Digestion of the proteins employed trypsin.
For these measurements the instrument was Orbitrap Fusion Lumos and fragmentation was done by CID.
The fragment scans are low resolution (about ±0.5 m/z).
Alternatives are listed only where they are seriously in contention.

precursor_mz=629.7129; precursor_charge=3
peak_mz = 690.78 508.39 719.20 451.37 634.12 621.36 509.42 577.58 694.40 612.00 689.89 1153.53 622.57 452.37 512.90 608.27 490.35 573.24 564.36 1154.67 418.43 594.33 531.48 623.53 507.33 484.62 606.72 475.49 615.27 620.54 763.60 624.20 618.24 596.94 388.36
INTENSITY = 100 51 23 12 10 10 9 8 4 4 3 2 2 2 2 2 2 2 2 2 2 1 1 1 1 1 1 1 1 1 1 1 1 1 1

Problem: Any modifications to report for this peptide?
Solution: Yes. Present: a TMTpro tag on the N-terminus and a TMTpro tag on K11.

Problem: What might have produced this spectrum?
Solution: [TMTpro]-ILYSWGELLGK[TMTpro] (very strong)

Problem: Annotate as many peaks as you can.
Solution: y1 at 451.37, y1+i at 452.37, y2 at 508.39, y2+i at 509.42, b7²⁺ at 577.58, y3 at 621.36, b8²⁺ at 634.12, b9²⁺ at 690.78, b3 at 694.40, b10²⁺ at 719.20, b7 at 1153.53, b7+i at 1154.67

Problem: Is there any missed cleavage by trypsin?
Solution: None present.

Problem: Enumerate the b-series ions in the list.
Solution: b3, b7, b8, b9 and b10.

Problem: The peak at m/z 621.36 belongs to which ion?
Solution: The identity of the m/z 621.36 peak is y3: the last 3 residues (LGK), charge 1+.

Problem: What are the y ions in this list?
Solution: y1, y2 and y3.